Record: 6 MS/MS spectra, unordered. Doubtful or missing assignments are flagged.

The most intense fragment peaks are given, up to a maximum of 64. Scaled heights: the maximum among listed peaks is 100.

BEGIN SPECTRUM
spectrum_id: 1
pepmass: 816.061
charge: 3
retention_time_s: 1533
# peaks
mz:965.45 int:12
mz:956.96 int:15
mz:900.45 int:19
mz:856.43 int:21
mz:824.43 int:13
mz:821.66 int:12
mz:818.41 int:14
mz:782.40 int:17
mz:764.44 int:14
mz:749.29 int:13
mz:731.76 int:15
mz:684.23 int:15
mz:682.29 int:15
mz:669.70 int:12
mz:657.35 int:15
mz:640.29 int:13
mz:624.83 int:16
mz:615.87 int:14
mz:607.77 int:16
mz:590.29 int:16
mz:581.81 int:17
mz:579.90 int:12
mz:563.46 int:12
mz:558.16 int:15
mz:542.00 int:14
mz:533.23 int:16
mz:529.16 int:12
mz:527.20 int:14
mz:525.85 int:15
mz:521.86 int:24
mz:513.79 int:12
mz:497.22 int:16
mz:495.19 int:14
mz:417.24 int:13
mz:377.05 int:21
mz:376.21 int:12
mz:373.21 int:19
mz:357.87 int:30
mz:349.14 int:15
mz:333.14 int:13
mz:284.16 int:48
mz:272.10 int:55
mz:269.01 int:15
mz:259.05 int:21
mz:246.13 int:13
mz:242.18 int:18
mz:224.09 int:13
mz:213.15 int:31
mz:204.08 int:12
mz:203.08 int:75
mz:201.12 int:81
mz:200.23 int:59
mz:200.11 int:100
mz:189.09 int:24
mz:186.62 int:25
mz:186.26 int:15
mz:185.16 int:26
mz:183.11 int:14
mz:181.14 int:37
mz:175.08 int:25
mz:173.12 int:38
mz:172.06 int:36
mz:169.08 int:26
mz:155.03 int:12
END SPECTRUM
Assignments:
203.08,b2
204.08,b2 13C
272.10,b3-H2O
590.29,y6
624.83,y11^2+
782.40,y14^2+
Leading candidate: AMSIMNSFVTDIFERIAGEASR via the M+1 peak
How sure: 35%
Alternatives: AMSIMN[+0.9840]SFVTDIFERIAGEASR 25%
Precursor neutral mass: 2445.161 Da (M+1 peak)

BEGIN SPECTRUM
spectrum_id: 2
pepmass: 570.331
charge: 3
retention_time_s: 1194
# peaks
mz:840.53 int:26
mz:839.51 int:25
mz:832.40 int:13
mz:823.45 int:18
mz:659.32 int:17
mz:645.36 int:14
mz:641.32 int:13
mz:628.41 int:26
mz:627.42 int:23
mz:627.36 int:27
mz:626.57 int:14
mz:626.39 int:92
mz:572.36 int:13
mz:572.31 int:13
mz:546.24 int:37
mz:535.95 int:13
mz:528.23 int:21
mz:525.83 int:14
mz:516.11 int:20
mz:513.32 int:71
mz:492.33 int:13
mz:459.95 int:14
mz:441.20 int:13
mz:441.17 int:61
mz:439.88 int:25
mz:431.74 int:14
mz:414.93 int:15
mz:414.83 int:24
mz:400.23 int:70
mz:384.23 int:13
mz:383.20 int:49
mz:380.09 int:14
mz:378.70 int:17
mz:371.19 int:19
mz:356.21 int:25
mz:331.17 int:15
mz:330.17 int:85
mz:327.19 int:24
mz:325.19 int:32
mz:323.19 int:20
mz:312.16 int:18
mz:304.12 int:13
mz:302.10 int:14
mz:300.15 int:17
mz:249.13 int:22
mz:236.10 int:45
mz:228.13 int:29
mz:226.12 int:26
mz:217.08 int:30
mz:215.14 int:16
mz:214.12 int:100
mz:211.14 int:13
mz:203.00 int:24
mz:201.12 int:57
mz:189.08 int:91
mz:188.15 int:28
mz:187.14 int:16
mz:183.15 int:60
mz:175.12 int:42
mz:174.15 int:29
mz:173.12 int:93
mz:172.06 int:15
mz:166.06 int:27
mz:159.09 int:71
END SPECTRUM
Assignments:
175.12,y1
189.08,a2
217.08,b2
304.12,b3
325.19,internal PIN
330.17,internal ESL
331.17,internal ESL 13C
356.21,internal LEI
383.20,y3-NH3
400.23,y3
513.32,y4
528.23,b5-H2O
546.24,b5
626.39,y5
641.32,b6-H2O
659.32,b6
839.51,y7
840.53,y7 13C
Leading candidate: SESLEIPINVILPQR via the M+1 peak
How sure: 98%
Alternatives: none
Matched intensity: 38% | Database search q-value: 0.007 | Precursor neutral mass: 1707.971 Da (M+1 peak)

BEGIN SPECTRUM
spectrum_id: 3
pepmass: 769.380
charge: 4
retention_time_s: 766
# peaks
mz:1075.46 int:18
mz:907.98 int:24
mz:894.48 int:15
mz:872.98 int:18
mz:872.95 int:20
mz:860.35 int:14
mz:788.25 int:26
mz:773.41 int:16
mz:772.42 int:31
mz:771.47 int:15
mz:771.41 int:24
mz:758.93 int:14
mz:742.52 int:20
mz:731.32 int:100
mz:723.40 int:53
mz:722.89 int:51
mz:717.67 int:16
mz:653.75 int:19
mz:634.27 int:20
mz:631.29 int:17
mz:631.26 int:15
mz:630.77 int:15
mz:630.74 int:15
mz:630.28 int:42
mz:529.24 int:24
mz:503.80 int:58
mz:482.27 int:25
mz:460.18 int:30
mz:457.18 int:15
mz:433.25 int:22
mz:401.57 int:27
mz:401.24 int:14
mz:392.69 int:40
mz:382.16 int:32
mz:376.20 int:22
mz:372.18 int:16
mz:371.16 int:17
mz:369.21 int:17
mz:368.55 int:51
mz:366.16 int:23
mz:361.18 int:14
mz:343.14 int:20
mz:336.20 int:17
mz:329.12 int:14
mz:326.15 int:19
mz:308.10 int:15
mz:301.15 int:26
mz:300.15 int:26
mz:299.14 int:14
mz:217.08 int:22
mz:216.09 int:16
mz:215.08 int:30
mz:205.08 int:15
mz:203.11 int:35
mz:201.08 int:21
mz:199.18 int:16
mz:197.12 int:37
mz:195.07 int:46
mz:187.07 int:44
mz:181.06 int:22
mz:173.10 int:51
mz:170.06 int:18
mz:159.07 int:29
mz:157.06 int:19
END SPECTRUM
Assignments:
216.09,internal GGT
299.14,internal PSGG
300.15,internal VAE
336.20,b9^3+
361.18,y3
366.16,y7^2+
368.55,b10^3+
433.25,b12^3+
482.27,b13^3+
503.80,b9^2+
529.24,y11-H2O^2+
630.28,y13^2+
630.77,y13^2+ 13C
631.26,y13^2+ 13C2
634.27,y6
722.89,b13^2+
723.40,b13^2+ 13C
731.32,y7
772.42,b14^2+
860.35,y8
907.98,b17^2+
1075.46,y11
Leading candidate: FIPRPRPAAPPPM[+15.9949]VAEAPSGGTEPGSEGER via the M+1 peak
How sure: 85%
Alternatives: none
Matched intensity: 41% | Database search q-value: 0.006 | Precursor neutral mass: 3073.491 Da (M+1 peak)

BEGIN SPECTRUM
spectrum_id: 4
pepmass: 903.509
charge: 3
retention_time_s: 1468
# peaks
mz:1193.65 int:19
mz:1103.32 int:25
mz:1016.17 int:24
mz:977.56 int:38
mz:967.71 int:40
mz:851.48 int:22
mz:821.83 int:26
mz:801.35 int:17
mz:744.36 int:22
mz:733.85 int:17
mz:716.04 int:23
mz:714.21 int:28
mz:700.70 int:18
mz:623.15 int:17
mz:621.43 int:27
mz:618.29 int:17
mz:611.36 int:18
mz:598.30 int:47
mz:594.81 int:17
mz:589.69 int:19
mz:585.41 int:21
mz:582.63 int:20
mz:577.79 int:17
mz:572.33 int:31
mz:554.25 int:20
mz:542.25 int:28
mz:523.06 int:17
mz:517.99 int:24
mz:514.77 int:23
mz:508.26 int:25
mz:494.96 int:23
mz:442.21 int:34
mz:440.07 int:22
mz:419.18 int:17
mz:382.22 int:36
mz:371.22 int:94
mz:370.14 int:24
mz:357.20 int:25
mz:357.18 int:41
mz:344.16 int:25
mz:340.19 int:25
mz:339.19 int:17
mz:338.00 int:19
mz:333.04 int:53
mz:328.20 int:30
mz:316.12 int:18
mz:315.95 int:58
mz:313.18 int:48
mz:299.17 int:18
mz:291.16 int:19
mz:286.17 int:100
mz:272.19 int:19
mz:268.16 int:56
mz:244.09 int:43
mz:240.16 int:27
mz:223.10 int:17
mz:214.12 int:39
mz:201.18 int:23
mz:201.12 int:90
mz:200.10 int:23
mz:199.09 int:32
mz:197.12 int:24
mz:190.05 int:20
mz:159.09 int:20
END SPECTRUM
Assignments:
268.16,b3-H2O
286.17,b3
585.41,y5
851.48,b9-H2O
Leading candidate: TALVSGVIQALPVPGLAAAYDDALLIR via the M+1 peak
How sure: 55%
Alternatives: GLQGLPPPVSAGILHVARPLHTGQHR 15%
Precursor neutral mass: 2707.505 Da (M+1 peak)

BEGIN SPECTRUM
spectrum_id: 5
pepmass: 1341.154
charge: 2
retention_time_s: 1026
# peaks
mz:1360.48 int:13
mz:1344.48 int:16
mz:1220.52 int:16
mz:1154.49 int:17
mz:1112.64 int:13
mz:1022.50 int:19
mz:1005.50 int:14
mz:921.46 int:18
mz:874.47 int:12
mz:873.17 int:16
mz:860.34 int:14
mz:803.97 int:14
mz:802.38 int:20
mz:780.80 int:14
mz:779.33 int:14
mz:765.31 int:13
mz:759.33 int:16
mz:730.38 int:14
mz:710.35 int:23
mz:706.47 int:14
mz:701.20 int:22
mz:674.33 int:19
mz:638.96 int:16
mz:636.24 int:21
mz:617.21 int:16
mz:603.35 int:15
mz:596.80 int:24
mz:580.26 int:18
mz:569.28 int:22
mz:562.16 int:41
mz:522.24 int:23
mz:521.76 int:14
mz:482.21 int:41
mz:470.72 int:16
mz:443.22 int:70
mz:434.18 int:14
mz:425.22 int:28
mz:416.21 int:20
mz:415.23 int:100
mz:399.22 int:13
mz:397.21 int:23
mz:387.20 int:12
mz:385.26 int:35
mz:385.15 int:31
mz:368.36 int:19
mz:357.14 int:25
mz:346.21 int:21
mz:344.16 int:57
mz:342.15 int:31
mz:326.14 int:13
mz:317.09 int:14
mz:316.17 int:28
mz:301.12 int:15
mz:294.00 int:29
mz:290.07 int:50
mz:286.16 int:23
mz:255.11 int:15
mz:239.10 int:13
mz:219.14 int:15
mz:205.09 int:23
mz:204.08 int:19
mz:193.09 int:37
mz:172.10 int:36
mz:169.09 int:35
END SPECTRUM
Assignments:
326.14,b5-H2O
344.16,b5
385.26,y3
415.23,a6
443.22,b6
1022.50,b11
Leading candidate: AGGTGVPAFYTPTGYGTQ[+0.9840]VQEGGVPIR
How sure: 25%
Alternatives: AGGTGVPAFYTPTGYGTQVQ[+0.9840]EGGVPIR 25%; AGGTGVPAFYTPTGYGTQVQEGGVPIR via the M+1 peak 10%
Precursor neutral mass: 2680.293 Da

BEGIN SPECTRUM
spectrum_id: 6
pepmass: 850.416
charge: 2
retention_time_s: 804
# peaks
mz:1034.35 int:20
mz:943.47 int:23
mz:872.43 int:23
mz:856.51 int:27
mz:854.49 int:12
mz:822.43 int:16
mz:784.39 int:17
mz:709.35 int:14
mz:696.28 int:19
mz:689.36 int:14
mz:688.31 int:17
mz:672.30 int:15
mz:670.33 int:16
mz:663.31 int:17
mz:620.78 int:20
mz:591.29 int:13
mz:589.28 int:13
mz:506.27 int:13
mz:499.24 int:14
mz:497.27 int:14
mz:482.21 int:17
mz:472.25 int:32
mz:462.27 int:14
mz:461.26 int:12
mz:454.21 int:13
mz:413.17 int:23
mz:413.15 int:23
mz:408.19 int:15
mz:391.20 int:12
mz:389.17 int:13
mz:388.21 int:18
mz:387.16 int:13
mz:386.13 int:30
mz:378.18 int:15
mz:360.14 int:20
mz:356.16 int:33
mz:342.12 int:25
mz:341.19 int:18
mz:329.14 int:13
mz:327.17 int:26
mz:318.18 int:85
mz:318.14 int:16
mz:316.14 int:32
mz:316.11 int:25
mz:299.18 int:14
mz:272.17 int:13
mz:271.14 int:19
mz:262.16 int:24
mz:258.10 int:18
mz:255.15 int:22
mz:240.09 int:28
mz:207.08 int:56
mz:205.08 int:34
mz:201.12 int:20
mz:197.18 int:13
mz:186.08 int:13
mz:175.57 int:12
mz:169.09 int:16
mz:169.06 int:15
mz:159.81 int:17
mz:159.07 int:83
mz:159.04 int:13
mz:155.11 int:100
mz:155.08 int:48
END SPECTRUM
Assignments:
262.16,y2
387.16,b4
391.20,y3
472.25,y9^2+
482.21,b5-H2O
591.29,y5
670.33,y6-H2O
688.31,y6
784.39,y7-NH3
872.43,y8
943.47,y9
Leading candidate: EAEGLEQAALPAEESR
How sure: 75%
Alternatives: none
Precursor neutral mass: 1698.817 Da

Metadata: Runs compare untreated controls with dexamethasone-treated samples and with dexamethasone-treated samples that also received fluoxetine or a combination labelled Go10 plus CUR50 (possibly curcumin at 50). The design likely tests whether these treatments reverse dexamethasone-induced changes. Digestion protease: trypsin. The technique used to fragment the peptides was CID.